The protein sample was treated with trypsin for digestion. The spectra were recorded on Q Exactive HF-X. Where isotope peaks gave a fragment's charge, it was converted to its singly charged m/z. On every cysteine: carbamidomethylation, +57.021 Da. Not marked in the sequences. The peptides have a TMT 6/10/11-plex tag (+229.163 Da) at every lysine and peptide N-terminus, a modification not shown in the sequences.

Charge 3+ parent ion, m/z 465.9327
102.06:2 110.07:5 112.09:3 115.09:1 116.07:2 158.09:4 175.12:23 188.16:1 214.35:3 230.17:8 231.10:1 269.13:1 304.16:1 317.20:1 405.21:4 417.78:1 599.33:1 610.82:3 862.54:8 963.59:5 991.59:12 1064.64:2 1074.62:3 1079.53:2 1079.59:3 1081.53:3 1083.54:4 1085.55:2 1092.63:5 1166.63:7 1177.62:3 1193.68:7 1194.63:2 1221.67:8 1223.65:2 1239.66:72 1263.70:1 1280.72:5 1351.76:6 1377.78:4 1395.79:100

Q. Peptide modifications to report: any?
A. Negative.

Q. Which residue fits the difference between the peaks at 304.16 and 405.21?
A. Gap 101.05: threonine (T), residue mass 101.05.

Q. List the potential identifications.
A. SSTKETER 99%

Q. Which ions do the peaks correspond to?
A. 1395.79 = precursor; 175.12 = y1; 991.59 = b5; 230.17 = whole tag; 862.54 = b4; 1221.67 = b7; 1193.68 = a7; 1092.63 = b6; 963.59 = a5; 405.21 = y3; 158.09 = y1-NH3; 1074.62 = b6-H2O; 112.09 = immonium R-NH3; 1079.59 = y7; 1064.64 = a6; 102.06 = immonium E; 317.20 = b1; 304.16 = y2